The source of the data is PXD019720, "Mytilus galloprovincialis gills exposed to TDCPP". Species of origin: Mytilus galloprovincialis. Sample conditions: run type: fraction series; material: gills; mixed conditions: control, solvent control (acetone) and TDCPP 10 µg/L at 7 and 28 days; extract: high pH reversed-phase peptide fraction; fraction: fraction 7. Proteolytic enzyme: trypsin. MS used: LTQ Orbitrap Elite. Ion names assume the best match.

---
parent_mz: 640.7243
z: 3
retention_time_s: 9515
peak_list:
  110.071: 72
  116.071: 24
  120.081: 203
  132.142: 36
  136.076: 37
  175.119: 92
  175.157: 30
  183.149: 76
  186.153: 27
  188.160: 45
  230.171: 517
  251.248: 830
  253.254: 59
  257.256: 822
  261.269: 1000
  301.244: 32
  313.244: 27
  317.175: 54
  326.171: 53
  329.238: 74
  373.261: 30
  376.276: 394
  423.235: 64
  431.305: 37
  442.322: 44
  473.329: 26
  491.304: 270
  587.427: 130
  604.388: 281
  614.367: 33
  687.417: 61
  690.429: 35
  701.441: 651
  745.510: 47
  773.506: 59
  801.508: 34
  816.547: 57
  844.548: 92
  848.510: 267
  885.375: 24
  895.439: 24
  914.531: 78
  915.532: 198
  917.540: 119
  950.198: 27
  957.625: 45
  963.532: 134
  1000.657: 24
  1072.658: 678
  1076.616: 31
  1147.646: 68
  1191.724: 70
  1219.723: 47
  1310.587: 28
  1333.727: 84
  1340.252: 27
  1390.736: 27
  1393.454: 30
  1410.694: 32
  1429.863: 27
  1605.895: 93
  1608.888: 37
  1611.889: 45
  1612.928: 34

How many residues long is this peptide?
10 residues in total.

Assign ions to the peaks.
[(376.276, "y(1) +K(tmt)"), (491.304, "y(2) +D"), (604.388, "y(3) +L"), (701.441, "y(4) +P"), (848.510, "y(5) +F"), (963.532, "y(6) +D"), (1076.616, "y(7) +L"), (1147.646, "y(8) +A"), (1333.727, "y(9) +W"), (587.427, "b(1) +(tmt)-K(tmt)"), (773.506, "b(2) +W"), (844.548, "b(3) +A"), (957.625, "b(4) +L"), (1072.658, "b(5) +D"), (1219.723, "b(6) +F"), (1429.863, "b(8) +PL"), (745.510, "a(2)"), (816.547, "a(3)"), (1191.724, "a(6)"), (326.171, "internal PLD"), (120.081, "imm(F)"), (230.171, "tag ion")]

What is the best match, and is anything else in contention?
(tmt)-K(tmt)WALDFPLDK(tmt)
Probability correct: 99%

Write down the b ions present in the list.
b1, b2, b3, b4, b5, b6 and b8.

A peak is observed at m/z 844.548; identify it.
The identity of the m/z 844.548 peak is b(3): the first 3 residues (KWA), charge 1+.

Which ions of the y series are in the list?
y1, y2, y3, y4, y5, y6, y7, y8 and y9.